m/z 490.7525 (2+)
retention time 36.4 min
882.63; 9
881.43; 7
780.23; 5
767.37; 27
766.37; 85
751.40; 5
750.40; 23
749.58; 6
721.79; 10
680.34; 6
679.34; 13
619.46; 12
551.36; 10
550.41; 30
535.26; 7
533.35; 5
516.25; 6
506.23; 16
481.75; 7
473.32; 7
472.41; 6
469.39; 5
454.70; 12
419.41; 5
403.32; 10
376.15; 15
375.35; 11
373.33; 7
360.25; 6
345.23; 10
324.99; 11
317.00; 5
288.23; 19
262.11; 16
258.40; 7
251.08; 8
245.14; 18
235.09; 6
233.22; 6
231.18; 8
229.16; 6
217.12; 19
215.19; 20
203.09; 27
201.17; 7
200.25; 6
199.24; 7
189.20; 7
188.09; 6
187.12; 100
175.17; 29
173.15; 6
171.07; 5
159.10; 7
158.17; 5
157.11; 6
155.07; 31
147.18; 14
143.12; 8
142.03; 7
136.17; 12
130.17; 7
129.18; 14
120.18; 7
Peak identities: a2 203.09, y6 750.40, y2 262.11, y4 506.23, y1-H2O 129.18, y1 147.18, y5 619.46, y3 375.35, b2 231.18, y7 881.43, y6 isotope 751.40
Call: VMMIMIDK [good, 90%]
Modified residues: none; Theoretical neutral mass: 979.4905 Da; Precursor mass error: -0.0 ppm; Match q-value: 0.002; Stretches of unproven order: none

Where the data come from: Organism(s): Arabidopsis thaliana. The study asks how CLE45 peptide signalling through the receptor kinase BAM3 regulates its downstream effector MAKR5 in Arabidopsis vascular development. MAKR5-GFP was immunoprecipitated from wild-type or bam3-2 backgrounds after mock or CLE45 treatment in three experiments (roots, seedlings, VISUAL-assay cotyledons). Interactors and MAKR5 phosphorylation were analysed by LC-MS/MS. Sample details: treatment: mock; material: seedlings; time: 2 h treatment; extract: anti-GFP immunoprecipitate, MAKR5 gel band 60-100 kDa. Proteolysis was carried out with trypsin. For these measurements the instrument was Orbitrap Fusion. Expect fragment mass errors of up to 0.5 m/z.